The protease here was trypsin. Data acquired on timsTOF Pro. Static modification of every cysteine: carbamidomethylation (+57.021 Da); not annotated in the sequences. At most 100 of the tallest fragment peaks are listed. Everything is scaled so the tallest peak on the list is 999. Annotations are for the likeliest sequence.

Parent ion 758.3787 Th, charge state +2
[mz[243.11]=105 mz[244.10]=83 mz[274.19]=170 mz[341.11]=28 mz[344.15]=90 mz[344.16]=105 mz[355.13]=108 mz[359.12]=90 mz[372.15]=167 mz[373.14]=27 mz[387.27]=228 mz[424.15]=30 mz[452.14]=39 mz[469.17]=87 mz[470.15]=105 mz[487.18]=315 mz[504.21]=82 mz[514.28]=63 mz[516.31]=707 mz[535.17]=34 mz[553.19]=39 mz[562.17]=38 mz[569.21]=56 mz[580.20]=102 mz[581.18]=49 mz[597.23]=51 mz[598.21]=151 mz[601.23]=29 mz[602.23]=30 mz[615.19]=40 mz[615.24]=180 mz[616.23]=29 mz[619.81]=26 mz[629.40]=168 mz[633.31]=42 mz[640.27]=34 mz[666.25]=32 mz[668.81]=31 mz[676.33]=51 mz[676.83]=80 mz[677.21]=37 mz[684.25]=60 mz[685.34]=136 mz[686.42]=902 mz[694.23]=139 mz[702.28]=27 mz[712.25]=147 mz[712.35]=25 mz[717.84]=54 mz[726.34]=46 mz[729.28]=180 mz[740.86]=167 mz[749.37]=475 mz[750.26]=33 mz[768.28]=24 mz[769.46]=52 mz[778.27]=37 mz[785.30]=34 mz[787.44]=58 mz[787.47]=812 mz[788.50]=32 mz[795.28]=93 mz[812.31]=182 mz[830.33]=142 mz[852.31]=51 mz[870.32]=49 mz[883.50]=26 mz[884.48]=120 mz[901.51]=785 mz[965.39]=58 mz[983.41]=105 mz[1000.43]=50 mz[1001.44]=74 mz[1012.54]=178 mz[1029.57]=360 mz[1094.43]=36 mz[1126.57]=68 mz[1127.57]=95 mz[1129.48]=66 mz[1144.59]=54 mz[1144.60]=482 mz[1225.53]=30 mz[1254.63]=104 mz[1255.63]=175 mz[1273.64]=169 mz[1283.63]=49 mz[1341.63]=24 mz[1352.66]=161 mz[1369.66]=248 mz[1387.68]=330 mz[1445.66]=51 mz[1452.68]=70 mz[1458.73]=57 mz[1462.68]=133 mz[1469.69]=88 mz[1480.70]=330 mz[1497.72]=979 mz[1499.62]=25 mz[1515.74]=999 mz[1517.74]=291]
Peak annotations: 1515.74 [precursor], 686.42 [y6], 787.47 [y7], 901.51 [y8], 516.31 [y4], 1144.60 [y10], 749.37 [precursor-H2O++], 1029.57 [y9], 1387.68 [y12], 487.18 [b5], 387.27 [y3], 615.24 [b6], 729.28 [b7], 1012.54 [y9-NH3], 1255.63 [y11-H2O], 274.19 [y2], 1273.64 [y11], 629.40 [y5], 372.15 [b4], 598.21 [b6-NH3], 712.25 [b7-NH3], 830.33 [b8], 685.34 [y12-H2O++], 884.48 [y8-NH3], 355.13 [b4-NH3], 243.11 [b3], 470.15 [b5-NH3], 983.41 [b10-NH3], 344.16 [a4], 1127.57 [y10-NH3], 359.12 [internal-NED], 469.17 [b5-H2O], 1129.48 [b11], 1458.73 [y13], 769.46 [y7-H2O], 597.23 [b6-H2O], 1000.43 [b10], 870.32 [b9-NH3], 1225.53 [b12-NH3], 373.14 [internal-EDQ], 883.50 [y8-H2O], 1341.63 [b13]
Proposed peptides:
1. GANEDQNTGIEIVR (secure)
Monoisotopic mass: 1514.7325 Da
Bond coverage: 13 of 13
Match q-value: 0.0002
Neutral mass: 1514.743 Da
Residues whose order the peaks leave open: none